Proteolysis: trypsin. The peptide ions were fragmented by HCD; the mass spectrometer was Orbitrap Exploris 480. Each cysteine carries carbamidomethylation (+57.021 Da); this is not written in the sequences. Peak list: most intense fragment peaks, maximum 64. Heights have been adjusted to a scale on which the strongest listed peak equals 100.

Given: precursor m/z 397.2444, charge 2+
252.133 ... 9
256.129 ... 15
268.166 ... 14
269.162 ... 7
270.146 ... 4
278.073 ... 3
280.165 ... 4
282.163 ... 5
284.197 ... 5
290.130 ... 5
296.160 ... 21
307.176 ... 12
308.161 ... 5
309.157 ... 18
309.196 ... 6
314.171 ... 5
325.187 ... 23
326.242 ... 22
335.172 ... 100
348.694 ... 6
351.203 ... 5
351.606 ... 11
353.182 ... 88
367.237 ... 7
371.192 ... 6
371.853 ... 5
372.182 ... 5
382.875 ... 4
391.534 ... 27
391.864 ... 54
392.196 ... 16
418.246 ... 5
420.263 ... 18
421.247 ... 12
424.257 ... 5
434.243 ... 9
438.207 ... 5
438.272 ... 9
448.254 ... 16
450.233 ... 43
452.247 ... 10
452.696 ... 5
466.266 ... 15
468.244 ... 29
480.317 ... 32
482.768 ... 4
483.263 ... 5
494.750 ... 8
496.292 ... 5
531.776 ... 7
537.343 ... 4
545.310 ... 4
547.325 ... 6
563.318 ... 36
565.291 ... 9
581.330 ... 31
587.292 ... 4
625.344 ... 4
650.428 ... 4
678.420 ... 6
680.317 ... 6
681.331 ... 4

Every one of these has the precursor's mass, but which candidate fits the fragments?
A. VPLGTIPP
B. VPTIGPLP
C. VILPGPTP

Best fit: C
Matching b and y ions: 2 for A, 1 for B and 7 for C.

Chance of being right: 99%
Identified fragments:
252.13 → internal PGP
256.13 → internal GPT
268.17 → internal LPG
296.16 → y3-H2O
314.17 → y3
326.24 → b3
353.18 → y4-H2O
371.19 → y4
450.23 → y5-H2O
468.24 → y5
480.32 → b5
563.32 → y6-H2O
581.33 → y6
678.42 → b7